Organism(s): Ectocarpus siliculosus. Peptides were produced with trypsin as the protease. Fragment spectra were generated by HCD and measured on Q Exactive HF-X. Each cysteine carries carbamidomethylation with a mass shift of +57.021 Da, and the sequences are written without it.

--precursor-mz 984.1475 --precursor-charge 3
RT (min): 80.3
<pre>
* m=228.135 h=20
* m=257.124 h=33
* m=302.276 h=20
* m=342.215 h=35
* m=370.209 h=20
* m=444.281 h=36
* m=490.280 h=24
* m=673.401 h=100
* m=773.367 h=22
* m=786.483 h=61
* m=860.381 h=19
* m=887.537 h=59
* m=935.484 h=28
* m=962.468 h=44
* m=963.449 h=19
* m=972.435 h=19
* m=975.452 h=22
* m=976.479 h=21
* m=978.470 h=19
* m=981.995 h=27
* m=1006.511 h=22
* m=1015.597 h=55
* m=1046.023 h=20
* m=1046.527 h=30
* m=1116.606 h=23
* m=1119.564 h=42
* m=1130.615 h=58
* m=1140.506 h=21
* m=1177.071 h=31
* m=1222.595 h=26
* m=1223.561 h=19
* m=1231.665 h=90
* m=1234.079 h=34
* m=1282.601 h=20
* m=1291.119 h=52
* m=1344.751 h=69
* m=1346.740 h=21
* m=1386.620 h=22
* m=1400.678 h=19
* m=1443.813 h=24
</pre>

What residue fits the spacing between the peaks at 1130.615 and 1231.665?
Gap 101.050: threonine (T), residue mass 101.048.

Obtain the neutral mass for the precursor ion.
The m/z less the proton mass (1.00728), all multiplied by 3, is 2949.421 Da.

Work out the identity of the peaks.
673.401 y6, 786.483 y7 +I, 887.537 y8 +T, 1015.597 y9 +Q, 1130.615 y10 +D, 1231.665 y11 +T, 1344.751 y12 +L, 1443.813 y13 +V, 1046.023 y18^2+, 1119.564 y19^2+ +F, 1177.071 y20^2+ +D, 1234.079 y21^2+ +N, 1291.119 y22^2+ +N, 257.124 b4, 370.209 b5 +L, 860.381 b9, 1282.601 y22-NH3^2+, 342.215 a5, 978.470 precursor-NH3^3+, 228.135 internal LN, 1046.527 y18^2+ isotope

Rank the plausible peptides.
AAGGLNNDFECDDKVLTDQTIGNLLTR, almost certain, 99%

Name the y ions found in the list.
y6, y7, y8, y9, y10, y11, y12, y13, y18, y19, y20, y21 and y22.